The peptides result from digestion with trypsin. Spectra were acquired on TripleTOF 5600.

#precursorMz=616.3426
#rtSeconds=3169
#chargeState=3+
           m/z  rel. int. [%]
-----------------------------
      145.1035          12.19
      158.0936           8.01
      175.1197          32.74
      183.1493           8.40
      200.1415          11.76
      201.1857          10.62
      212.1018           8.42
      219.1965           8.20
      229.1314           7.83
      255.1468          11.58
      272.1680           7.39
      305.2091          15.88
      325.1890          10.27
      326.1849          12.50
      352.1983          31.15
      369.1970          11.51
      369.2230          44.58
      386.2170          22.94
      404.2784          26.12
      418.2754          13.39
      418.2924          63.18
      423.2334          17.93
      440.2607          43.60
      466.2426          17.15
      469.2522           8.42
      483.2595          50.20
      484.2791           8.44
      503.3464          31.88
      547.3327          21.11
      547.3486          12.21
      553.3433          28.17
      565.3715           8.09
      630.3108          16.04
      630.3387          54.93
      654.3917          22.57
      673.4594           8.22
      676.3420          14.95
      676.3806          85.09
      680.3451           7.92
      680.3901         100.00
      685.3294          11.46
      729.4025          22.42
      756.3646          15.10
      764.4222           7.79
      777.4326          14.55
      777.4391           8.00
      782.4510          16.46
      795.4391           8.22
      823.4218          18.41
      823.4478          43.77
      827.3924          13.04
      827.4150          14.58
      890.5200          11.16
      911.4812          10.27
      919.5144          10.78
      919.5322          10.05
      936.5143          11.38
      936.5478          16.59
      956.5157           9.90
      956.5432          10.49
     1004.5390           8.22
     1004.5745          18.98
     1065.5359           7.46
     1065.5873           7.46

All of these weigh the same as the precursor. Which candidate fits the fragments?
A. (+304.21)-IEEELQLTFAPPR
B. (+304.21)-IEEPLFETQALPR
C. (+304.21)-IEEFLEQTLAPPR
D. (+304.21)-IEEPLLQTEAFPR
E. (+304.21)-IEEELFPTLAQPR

Best fit: C

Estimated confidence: 99%
Matched peaks:
175.1197  y1
272.1680  y2
369.2230  y3
440.2607  y4
553.3433  y5
654.3917  y6
782.4510  y7
911.4812  y8
418.2924  b1
547.3327  b2
676.3806  b3
823.4478  b4
936.5478  b5
1065.5873  b6
158.0936  y1-NH3
255.1468  y2-NH3
352.1983  y3-NH3
423.2334  y4-NH3
305.2091  cleaved tag